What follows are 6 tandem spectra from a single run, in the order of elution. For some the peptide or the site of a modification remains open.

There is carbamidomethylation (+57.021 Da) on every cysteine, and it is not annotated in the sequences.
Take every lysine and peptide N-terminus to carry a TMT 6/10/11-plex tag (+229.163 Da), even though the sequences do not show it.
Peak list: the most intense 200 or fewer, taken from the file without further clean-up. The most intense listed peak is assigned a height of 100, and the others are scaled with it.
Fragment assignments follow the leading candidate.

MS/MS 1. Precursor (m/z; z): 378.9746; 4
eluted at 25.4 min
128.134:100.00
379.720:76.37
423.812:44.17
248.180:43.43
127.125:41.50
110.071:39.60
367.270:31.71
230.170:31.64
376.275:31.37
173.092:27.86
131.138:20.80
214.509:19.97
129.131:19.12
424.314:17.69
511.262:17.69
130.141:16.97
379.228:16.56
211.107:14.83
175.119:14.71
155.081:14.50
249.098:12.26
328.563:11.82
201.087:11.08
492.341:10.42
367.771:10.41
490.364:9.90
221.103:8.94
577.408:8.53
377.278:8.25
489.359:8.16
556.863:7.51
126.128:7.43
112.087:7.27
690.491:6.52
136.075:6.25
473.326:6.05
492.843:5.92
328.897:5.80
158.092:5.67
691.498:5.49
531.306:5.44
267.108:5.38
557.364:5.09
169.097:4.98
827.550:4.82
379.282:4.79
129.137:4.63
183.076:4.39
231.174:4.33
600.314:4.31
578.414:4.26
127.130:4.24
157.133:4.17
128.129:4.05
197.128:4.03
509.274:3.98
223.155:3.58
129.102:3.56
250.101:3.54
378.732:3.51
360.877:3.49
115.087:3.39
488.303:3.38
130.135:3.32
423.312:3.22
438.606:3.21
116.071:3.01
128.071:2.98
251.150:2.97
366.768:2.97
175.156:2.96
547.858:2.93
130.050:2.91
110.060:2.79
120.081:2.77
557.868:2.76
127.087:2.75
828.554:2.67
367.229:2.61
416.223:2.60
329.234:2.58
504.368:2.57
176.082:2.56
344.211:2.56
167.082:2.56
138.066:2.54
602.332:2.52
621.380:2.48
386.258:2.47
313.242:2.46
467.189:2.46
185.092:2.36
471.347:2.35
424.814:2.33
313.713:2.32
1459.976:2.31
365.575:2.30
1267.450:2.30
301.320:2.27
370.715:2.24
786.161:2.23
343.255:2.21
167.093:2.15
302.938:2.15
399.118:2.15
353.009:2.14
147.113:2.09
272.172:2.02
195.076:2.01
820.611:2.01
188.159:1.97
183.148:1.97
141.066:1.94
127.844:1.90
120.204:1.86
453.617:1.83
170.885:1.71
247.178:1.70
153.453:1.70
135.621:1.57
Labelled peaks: none
Putative peptide: no peptide assigned
Measured neutral mass: 1511.869 Da

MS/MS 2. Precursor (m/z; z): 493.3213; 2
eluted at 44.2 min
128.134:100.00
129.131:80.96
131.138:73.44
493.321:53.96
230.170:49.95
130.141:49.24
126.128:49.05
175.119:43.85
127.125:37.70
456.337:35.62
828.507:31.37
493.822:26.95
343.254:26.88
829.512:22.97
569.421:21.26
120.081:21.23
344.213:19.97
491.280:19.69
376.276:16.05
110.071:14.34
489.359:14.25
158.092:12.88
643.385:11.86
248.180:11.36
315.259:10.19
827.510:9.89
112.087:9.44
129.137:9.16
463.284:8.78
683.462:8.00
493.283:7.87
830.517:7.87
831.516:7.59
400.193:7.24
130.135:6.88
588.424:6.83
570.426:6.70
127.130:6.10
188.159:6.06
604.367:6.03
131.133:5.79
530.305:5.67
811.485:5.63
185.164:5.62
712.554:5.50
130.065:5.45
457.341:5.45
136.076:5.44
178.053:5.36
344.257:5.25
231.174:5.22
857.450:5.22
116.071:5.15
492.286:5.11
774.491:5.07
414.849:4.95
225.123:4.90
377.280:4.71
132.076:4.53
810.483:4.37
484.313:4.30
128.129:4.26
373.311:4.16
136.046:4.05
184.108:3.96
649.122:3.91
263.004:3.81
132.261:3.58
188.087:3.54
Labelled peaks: 175.119 y1, 530.305 y5, 643.385 y6, 343.254 b1, 456.337 b2, 569.421 b3, 683.462 b4, 158.092 y1-NH3, 400.193 y4-NH3, 315.259 a1, 484.313 p-H2O²⁺, 493.321 p²⁺, 112.087 R-NH3 immonium, 230.170 intact tag, 126.128 reporter, 127.125 reporter, 127.130 reporter, 128.129 reporter, 128.134 reporter, 129.131 reporter, 129.137 reporter, 130.135 reporter, 130.141 reporter, 131.133 reporter, 131.138 reporter, 231.174 intact tag 13C, 344.257 b1 13C, 457.341 b2 13C, 493.822 p²⁺ 13C, 570.426 b3 13C
Putative peptide: LLLNGAR
Match confidence: fair
Measured neutral mass: 984.628 Da

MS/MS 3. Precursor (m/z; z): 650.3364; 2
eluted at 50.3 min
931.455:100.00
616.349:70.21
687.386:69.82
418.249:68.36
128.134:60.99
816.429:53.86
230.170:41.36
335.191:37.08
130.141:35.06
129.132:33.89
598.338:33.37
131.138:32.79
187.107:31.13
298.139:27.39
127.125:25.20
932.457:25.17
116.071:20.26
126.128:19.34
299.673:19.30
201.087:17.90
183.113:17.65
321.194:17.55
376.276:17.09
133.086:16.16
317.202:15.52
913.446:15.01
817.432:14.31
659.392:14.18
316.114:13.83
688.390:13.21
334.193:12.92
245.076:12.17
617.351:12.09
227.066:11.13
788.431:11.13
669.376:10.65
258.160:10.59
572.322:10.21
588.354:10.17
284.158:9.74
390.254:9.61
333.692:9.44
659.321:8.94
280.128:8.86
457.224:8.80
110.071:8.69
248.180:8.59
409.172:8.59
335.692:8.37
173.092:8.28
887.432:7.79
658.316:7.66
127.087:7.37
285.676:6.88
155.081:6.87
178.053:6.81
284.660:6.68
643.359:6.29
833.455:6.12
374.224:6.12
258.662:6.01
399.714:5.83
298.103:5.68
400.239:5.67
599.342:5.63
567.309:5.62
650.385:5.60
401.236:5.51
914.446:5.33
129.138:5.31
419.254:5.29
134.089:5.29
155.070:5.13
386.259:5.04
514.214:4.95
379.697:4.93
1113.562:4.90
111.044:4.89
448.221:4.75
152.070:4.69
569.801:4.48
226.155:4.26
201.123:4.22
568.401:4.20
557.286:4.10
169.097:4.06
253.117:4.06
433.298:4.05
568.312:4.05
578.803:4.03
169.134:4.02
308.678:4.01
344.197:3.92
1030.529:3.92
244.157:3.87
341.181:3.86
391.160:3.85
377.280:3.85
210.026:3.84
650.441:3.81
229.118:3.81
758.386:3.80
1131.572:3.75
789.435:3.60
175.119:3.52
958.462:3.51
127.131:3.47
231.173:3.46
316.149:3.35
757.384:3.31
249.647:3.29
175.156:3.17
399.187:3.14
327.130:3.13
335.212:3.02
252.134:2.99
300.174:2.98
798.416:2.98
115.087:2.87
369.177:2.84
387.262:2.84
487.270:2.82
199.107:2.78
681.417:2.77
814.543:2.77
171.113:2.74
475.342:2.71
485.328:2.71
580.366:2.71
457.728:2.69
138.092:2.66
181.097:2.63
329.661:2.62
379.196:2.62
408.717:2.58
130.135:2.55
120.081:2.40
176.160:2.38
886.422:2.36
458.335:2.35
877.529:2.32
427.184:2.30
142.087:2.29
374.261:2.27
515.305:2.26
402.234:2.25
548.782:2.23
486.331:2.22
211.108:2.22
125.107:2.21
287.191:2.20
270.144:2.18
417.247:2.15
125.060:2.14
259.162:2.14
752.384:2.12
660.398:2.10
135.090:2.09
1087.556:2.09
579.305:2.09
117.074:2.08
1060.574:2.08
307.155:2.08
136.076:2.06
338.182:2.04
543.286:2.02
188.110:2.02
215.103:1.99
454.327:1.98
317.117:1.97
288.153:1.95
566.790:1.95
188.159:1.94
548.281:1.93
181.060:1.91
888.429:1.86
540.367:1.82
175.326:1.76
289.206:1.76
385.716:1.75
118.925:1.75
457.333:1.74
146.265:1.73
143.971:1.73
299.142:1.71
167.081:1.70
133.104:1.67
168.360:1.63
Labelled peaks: none
Putative peptide: no peptide assigned
Measured neutral mass: 1298.658 Da

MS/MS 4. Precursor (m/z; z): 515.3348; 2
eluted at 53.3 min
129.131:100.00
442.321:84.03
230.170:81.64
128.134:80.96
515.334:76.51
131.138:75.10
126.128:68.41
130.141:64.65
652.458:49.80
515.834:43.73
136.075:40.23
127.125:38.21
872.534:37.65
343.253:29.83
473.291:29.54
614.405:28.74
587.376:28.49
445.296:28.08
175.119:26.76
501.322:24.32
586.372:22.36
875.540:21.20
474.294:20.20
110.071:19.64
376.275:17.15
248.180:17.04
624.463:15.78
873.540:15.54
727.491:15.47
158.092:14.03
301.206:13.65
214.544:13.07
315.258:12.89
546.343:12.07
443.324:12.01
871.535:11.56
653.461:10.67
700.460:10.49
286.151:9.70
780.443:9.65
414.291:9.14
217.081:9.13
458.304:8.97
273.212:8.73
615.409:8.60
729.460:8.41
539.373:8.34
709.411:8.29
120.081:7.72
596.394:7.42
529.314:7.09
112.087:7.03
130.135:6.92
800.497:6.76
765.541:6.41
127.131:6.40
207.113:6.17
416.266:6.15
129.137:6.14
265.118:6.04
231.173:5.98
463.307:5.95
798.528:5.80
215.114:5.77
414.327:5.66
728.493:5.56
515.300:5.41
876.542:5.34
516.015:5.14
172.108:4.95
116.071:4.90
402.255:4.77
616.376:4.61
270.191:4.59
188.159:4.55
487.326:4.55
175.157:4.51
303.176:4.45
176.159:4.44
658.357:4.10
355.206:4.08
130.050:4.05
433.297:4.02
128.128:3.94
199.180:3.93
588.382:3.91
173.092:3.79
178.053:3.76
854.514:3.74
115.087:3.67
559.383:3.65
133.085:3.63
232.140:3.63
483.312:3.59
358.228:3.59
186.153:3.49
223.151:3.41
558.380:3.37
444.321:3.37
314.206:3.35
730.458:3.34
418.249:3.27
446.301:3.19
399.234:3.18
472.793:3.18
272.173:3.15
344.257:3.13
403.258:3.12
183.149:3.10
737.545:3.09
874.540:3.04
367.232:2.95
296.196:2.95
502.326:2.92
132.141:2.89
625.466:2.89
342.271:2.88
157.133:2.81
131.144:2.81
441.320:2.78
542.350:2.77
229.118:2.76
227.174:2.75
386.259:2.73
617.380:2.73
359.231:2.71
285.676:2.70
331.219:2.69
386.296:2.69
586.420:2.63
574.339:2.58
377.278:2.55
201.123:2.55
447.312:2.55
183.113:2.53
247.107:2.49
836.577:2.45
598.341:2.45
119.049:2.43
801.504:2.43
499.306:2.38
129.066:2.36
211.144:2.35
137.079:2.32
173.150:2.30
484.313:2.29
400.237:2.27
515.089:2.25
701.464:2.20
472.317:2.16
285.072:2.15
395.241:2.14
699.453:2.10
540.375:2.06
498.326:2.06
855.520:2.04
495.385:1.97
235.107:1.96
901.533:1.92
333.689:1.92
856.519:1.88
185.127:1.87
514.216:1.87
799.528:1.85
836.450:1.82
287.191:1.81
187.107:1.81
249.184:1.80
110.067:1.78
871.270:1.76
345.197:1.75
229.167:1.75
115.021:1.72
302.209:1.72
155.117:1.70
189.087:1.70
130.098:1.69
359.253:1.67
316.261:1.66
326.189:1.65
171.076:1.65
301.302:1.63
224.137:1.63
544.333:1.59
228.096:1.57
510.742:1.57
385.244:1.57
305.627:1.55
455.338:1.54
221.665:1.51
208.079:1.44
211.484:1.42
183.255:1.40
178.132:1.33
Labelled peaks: 175.119 y1, 232.140 y2, 303.176 y3, 616.376 y6, 729.460 y7, 301.206 b1, 414.291 b2, 501.322 b3, 614.405 b4, 727.491 b5, 798.528 b6, 158.092 y1-NH3, 215.114 y2-NH3, 286.151 y3-NH3, 399.234 y4-NH3, 483.312 b3-H2O, 596.394 b4-H2O, 273.212 a1, 386.296 a2, 515.334 p²⁺, 112.087 R-NH3 immonium, 230.170 intact tag, 126.128 reporter, 127.125 reporter, 127.131 reporter, 128.128 reporter, 128.134 reporter, 129.131 reporter, 129.137 reporter, 130.135 reporter, 130.141 reporter, 131.138 reporter, 131.144 reporter, 132.141 reporter 13C, 231.173 intact tag 13C, 302.209 b1 13C, 484.313 b3-H2O 13C, 502.326 b3 13C, 515.834 p²⁺ 13C, 615.409 b4 13C, 617.380 y6 13C, 728.493 b5 13C, 730.458 y7 13C, 799.528 b6 13C
Putative peptide: ALSLLAGR
Match confidence: good
Elemental formula: C43[13C]4H85N12[15N]O12
Measured neutral mass: 1028.655 Da

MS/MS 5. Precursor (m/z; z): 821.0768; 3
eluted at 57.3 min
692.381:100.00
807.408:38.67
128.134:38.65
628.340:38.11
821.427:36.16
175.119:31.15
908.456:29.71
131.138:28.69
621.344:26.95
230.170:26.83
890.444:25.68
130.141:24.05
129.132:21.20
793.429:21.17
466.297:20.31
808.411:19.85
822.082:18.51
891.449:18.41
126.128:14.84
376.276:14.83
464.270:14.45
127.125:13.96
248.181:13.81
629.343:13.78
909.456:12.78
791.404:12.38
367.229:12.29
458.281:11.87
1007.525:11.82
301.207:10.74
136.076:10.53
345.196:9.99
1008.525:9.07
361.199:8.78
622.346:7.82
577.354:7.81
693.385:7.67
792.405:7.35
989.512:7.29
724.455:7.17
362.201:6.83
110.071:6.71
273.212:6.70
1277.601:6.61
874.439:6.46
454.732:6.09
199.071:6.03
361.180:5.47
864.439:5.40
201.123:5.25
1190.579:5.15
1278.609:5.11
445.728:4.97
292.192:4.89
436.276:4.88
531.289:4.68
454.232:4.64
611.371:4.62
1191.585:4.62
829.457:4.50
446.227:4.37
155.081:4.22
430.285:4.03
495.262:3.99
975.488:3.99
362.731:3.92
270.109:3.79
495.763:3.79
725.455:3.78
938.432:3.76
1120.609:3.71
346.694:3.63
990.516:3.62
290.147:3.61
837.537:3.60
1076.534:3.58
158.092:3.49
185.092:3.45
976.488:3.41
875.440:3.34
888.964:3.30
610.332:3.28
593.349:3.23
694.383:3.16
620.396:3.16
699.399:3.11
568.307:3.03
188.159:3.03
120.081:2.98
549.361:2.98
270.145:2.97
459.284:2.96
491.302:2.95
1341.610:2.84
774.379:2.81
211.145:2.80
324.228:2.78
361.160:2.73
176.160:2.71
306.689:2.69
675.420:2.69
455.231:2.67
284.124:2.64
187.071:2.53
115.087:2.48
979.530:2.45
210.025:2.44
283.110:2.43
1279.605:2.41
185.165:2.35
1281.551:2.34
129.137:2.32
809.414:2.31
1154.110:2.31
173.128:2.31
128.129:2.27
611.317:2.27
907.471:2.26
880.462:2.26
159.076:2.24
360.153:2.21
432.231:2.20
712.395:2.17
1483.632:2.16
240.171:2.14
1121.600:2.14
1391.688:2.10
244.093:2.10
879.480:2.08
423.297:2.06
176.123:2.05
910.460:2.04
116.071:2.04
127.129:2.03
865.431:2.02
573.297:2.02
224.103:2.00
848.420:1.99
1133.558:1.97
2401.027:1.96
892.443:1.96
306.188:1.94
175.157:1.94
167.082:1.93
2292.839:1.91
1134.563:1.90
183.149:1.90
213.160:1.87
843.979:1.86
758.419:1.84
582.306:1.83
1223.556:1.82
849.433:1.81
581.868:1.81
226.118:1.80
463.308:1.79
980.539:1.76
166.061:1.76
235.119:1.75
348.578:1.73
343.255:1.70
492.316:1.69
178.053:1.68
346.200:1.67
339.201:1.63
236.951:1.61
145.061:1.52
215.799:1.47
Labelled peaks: none
Putative peptide: no reliable match
Measured neutral mass: 2460.209 Da

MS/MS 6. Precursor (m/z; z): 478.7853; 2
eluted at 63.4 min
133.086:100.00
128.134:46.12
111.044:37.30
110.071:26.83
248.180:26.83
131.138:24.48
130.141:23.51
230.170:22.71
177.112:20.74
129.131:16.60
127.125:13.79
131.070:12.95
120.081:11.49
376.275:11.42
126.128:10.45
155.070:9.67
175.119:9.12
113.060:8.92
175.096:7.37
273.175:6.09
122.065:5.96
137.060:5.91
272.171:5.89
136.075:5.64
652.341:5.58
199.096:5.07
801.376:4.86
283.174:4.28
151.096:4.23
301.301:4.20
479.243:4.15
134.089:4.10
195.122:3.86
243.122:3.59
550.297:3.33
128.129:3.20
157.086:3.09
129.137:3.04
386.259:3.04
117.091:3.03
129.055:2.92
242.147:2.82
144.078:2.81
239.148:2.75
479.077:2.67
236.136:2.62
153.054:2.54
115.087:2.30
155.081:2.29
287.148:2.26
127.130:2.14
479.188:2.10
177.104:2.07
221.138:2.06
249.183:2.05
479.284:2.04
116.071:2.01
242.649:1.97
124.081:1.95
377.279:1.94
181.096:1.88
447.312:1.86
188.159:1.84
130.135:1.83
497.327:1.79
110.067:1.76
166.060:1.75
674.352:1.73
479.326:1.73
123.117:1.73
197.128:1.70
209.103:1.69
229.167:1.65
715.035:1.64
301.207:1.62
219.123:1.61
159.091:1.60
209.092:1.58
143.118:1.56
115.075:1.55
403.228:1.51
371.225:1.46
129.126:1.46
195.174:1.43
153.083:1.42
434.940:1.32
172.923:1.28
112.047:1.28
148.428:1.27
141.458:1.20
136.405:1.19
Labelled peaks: none
Putative peptide: unknown
Measured neutral mass: 955.556 Da

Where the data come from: Digested with trypsin.